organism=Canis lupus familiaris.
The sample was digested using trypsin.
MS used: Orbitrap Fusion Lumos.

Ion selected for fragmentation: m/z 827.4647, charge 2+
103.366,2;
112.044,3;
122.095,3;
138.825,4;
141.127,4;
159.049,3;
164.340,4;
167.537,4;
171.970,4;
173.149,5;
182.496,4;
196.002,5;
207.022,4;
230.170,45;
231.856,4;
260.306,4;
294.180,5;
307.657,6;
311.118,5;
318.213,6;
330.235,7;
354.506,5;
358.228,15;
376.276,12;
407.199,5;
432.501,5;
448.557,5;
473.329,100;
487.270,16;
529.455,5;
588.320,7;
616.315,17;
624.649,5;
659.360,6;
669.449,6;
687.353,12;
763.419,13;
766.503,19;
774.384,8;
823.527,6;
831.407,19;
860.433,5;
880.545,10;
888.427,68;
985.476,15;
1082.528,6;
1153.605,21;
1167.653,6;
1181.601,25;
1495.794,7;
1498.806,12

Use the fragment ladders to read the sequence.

Precursor at m/z 827.4647 and 2+, hence neutral mass 1652.915 Da.

Start at 19.018 (water plus a proton) and follow the y series from the C-terminus:
y1 376.276: +357.258 = K(+229.16)
y2 473.329: +97.053 = P
y4 669.449: +196.120 = possibly P + V (order not shown)
y5 766.503: +97.054 = P
y6 823.527: +57.024 = G
y7 880.545: +57.018 = G
y ion 1167.653: +287.108 = possibly T + W (order not shown)
Last y -> MH+ (whole peptide): 486.27 = possibly A + W, or E + Q, after taking off the terminal +229.16 (order not shown)

b series, N-terminal residue first, counted from a proton (1.007):
b1 358.228: +357.221 = Q with the terminal +229.16
b2 487.270: +129.042 = E
b3 616.315: +129.045 = E
b4 687.353: +71.038 = A
b5 774.384: +87.031 = S
b6 831.407: +57.023 = G
b7 888.427: +57.020 = G
b8 985.476: +97.049 = P
b9 1082.528: +97.052 = P
b10 1181.601: +99.073 = V
Step from the final b ion to the whole peptide (MH+ - H2O): 454.31 = possibly K(+229.16) + P (order not shown)

Record: peptide [TMT6plex]-QEEASGGPPVPK[TMT6plex], matched; mass 1652.914 Da, calculated.

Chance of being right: 0.99
Fragment ions: whole tag = 230.170, internal PPV = 294.180, a1 = 330.235, b1 = 358.228, y1 = 376.276, y2 = 473.329, b2 = 487.270, a3 = 588.320, b3 = 616.315, a4 = 659.360, y4 = 669.449, b4 = 687.353, y5 = 766.503, b5 = 774.384, y6 = 823.527, b6 = 831.407, a7 = 860.433, y7 = 880.545, b7 = 888.427, b8 = 985.476, b9 = 1082.528, a10 = 1153.605, y10 = 1167.653, b10 = 1181.601